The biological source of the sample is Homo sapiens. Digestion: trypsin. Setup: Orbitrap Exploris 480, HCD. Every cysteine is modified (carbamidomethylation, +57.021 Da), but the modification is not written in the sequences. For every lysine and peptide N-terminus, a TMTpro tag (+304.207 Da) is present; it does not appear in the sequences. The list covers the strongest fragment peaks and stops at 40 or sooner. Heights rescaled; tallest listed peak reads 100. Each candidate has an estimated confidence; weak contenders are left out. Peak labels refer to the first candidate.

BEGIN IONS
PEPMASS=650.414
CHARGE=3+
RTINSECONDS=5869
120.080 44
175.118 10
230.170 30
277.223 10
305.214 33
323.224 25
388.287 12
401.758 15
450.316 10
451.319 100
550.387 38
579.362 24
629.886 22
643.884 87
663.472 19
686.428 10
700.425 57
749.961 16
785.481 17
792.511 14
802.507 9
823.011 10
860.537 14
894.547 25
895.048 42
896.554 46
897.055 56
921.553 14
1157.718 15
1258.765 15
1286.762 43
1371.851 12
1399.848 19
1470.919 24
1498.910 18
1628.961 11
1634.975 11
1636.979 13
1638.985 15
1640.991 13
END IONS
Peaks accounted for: y1 (451.319), b8++ (643.884), b9++ (700.425), b8 (1286.762), y2 (550.387), whole tag (305.214), b7++ (579.362), a10 (1470.919), y8-H2O++ (629.886), y3 (663.472), b9 (1399.848), b10 (1498.910), b4-NH3 (785.481), b10++ (749.961), b7 (1157.718), b4++ (401.758), y8-H2O (1258.765), y4 (792.511), y5 (921.553), y9-H2O (1371.851), y9-H2O++ (686.428), b4 (802.507)
Peptide call: VRLEILEELVK (firm)
Mods: only the fixed ones
Elemental formula: C77[13C]14H159N17[15N]4O24
Theoretical neutral mass: 1948.2218 Da
Backbone bonds with an ion: 6 of 10
Protein: Tenascin-X (TNXB, P22105)
Precursor neutral mass: 1948.220 Da